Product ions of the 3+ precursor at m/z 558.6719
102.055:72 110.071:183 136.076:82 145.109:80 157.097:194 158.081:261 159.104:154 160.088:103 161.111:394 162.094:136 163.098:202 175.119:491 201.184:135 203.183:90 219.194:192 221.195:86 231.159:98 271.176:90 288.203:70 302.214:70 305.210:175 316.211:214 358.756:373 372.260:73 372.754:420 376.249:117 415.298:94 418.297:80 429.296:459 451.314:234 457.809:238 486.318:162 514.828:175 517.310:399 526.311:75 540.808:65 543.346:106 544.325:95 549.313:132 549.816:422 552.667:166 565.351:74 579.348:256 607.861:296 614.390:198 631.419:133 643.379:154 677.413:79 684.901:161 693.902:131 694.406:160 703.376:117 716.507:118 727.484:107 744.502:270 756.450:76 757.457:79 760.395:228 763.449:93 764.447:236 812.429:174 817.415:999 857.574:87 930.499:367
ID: [iTRAQ8plex]-RVAILGGGEGATLR
Conf.: almost certain
PTMs: an iTRAQ 8-plex tag on the N-terminus
Calculated mass: 1672.9891 Da
Precursor error: +2.8 ppm
Organism: Phaeodactylum tricornutum
Precursor neutral mass: 1672.994 Da
Stretches of unproven order: V2-A3
Annotated peaks: 817.415 -> y9, 175.119 -> y1, 429.296 -> b5++, 372.754 -> b4++, 517.310 -> y5, 930.499 -> y10, 607.861 -> b10++, 744.502 -> b4, 579.348 -> b9++, 457.809 -> b6++, 760.395 -> y8, 316.211 -> b3++, 614.390 -> b3-NH3, 514.828 -> b8++, 305.210 -> tag ion, 552.667 -> prec-H2O+++, 486.318 -> b7++, 684.901 -> b12-H2O++, 694.406 -> b12++ 13C, 643.379 -> b11++, 631.419 -> b3, 693.902 -> b12++, 716.507 -> a4, 703.376 -> y7, 727.484 -> b4-NH3, 231.159 -> b1++, 271.176 -> y2-NH3, 102.055 -> imm(E), 288.203 -> y2

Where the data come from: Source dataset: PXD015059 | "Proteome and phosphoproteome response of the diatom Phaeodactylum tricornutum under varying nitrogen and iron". Organism(s): Phaeodactylum tricornutum. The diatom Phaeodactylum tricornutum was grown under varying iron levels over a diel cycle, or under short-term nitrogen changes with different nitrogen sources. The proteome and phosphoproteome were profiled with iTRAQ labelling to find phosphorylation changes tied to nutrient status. The sample: material: cells. Enzymatic digestion was performed using trypsin. The instrument was LTQ Orbitrap Velos.